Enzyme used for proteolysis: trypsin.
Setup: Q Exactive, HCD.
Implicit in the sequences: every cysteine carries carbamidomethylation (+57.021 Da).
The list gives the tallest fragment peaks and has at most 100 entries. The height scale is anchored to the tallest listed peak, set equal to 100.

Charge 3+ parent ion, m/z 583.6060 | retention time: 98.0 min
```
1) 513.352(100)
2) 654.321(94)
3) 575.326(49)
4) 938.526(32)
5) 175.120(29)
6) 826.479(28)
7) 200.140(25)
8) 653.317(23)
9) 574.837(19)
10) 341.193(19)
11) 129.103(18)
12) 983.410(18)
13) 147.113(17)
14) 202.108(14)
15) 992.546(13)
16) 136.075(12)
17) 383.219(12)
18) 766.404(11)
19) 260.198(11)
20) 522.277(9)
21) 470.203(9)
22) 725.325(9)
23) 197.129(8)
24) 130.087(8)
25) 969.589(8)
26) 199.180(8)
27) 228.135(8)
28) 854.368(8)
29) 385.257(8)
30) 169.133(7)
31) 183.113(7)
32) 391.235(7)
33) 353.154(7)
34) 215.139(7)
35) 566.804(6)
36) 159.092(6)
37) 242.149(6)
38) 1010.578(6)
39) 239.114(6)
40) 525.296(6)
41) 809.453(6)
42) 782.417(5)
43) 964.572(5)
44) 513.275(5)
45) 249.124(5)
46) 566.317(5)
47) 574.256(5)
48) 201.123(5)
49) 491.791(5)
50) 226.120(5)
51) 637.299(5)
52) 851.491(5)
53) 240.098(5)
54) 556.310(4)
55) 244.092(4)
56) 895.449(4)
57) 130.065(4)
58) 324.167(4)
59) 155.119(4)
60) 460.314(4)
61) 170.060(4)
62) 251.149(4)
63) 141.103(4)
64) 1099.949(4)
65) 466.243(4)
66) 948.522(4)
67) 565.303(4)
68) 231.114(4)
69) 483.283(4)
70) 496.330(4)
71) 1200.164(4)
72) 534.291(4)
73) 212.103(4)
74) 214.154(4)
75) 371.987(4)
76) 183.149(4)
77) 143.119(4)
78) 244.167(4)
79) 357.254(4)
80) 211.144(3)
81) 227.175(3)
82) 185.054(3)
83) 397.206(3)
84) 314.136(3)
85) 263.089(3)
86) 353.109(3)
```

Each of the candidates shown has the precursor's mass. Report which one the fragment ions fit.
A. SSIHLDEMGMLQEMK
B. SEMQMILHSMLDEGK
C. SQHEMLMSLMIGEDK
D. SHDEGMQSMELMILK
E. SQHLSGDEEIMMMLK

Option E. Matched b and y ion counts: 2 for A, 1 for B, 2 for C, 2 for D and 12 for E.

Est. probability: 0.99
What each peak is: 129.10 = y1-H2O; 130.09 = y1-NH3; 147.11 = y1; 260.20 = y2; 353.15 = b3; 391.24 = y3; 466.24 = b4; 522.28 = y4; 653.32 = y5; 725.33 = b7; 766.40 = y6; 854.37 = b8; 895.45 = y7; 983.41 = b9